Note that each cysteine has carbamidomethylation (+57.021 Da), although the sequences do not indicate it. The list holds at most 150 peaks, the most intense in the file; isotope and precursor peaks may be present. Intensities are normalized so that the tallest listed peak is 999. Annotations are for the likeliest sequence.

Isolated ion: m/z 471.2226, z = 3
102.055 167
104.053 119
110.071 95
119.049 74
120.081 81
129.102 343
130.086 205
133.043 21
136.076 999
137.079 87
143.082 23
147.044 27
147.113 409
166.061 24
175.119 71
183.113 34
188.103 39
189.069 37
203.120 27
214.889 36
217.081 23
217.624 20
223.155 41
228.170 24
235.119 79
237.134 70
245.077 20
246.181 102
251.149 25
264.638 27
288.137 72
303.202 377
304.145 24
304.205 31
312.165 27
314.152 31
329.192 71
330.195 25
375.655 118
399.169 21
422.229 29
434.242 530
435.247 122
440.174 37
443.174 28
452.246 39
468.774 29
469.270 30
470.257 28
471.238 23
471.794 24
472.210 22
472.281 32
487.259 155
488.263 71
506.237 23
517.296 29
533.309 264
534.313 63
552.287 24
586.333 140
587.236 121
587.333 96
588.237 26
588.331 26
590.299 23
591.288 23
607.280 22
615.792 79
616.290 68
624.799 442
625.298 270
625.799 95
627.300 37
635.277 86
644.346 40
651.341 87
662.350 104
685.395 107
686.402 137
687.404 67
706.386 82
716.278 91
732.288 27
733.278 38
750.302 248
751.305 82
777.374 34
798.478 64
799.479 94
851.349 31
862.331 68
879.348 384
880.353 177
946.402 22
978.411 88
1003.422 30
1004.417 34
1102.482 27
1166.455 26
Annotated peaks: [(147.113, "y1"), (246.181, "y2"), (303.202, "y3"), (434.242, "y4"), (217.624, "y4^2"), (533.309, "y5"), (662.350, "y6"), (777.374, "y7"), (624.799, "y11^2"), (506.237, "b4"), (635.277, "b5"), (750.302, "b6"), (375.655, "b6^2"), (879.348, "b7"), (440.174, "b7^2"), (978.411, "b8"), (129.102, "y1-H2O"), (130.086, "y1-NH3"), (228.170, "y2-H2O"), (644.346, "y6-H2O"), (615.792, "y11-H2O^2"), (732.288, "b6-H2O"), (733.278, "b6-NH3"), (607.280, "a5"), (851.349, "a7"), (189.069, "internal MG"), (217.081, "internal ED-CO"), (245.077, "internal ED"), (288.137, "internal VMG"), (472.210, "internal GREE"), (102.055, "imm. E"), (104.053, "imm. M"), (136.076, "imm. Y"), (137.079, "imm. Y iso1"), (304.205, "y3 iso1"), (435.247, "y4 iso1"), (534.313, "y5 iso1"), (616.290, "y11-H2O^2 iso1"), (625.298, "y11^2 iso1"), (625.799, "y11^2 iso2"), (751.305, "b6 iso1"), (880.353, "b7 iso1")]
Assignment: YGREEDEVMGVK (firm)
Mods: none | Chemical formula: C59H94N16O22S | Error: +0.7 ppm | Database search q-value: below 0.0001 | Protein: Phosrestin-1 (A0A7M7GE38) | Taxon: Nasonia vitripennis | Measured neutral mass: 1410.646 Da | Stretches of unproven order: G2-E4
Apparently also in the isolation window: NTCPHIVVGTPGR (3+), giving y1 175.119, y3 329.192, y5 487.259, y6 586.333, y7 685.395, y8 798.478

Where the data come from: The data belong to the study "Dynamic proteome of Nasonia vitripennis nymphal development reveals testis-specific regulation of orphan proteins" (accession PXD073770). Source species: Nasonia vitripennis. Peptides were produced with trypsin as the protease. Mass spectrometer: Q Exactive HF.